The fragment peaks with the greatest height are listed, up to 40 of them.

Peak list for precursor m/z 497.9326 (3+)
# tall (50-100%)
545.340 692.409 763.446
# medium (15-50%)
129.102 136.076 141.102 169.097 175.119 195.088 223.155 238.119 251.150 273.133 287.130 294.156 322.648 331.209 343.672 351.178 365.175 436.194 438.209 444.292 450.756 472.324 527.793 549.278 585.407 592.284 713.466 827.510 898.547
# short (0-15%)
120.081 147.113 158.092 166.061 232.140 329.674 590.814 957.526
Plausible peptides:
1. [+43.0058]-LHGSPGHAFTLVGR (confidence 0.99)
Formula: C66H102N22O18 | Theoretical neutral mass: 1490.7742 Da | Precursor error: +1.2 ppm | Intensity explained: 57% | Protein: L-fucose kinase (FCSK, Q8N0W3) | Residues: 429-442 | Stretches of unproven order: L1-H2
Matched peaks: 175.119 = y1, 232.140 = y2, 331.209 = y3, 444.292 = y4, 545.340 = y5, 692.409 = y6, 763.446 = y7, 450.756 = y8++, 957.526 = y9, 527.793 = y10++, 294.156 = b2, 351.178 = b3, 438.209 = b4, 592.284 = b6, 365.175 = b7++, 158.092 = y1-NH3, 590.814 = y12-H2O++, 129.102 = a1, 195.088 = HG internal, 120.081 = Imm-F

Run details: The sample comes from Homo sapiens. Proteins were proteolysed with trypsin. Acquired with HCD fragmentation.